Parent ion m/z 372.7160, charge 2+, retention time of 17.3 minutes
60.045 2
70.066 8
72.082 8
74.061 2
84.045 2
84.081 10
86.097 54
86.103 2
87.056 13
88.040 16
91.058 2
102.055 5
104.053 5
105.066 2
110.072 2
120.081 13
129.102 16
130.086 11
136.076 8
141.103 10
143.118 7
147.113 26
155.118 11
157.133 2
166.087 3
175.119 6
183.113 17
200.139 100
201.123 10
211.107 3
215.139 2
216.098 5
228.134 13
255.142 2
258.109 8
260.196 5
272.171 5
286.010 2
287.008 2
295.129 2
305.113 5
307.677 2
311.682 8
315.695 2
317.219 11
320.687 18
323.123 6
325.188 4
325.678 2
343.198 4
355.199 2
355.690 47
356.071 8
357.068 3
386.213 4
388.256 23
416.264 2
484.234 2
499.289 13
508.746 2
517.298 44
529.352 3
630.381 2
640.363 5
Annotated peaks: immonium E-H2O (84.045) | immonium K-NH3 (84.081) | immonium L/I (86.097) | a1 (87.056) | immonium E (102.055) | y1-H2O (129.102) | y1-NH3 (130.086) | y1 (147.113) | a2 (200.139) | b2-NH3 (211.107) | b2 (228.134) | int(EAG) (258.109) | y2 (260.196) | y6++ (315.695) | y3 (317.219) | y4 (388.256) | y5-H2O (499.289) | y5 (517.298) | y6 (630.381)
Best candidate: NIEAGIK (near certain)
Mods: none | Calculated mass: 743.4178 Da | Precursor mass error: -0.4 ppm | Intensity explained: 56% | Bonds covered: 6 of 6 | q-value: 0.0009 | Organism: Psylliodes chrysocephalus | Neutral mass: 743.417 Da

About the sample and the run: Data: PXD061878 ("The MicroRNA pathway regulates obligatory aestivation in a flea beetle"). The sample originates from Psylliodes chrysocephalus. Experimental condition: material: whole body, adult females (pool of 4). The digest was prepared with trypsin. Mass spectrometer Q Exactive, fragmentation HCD.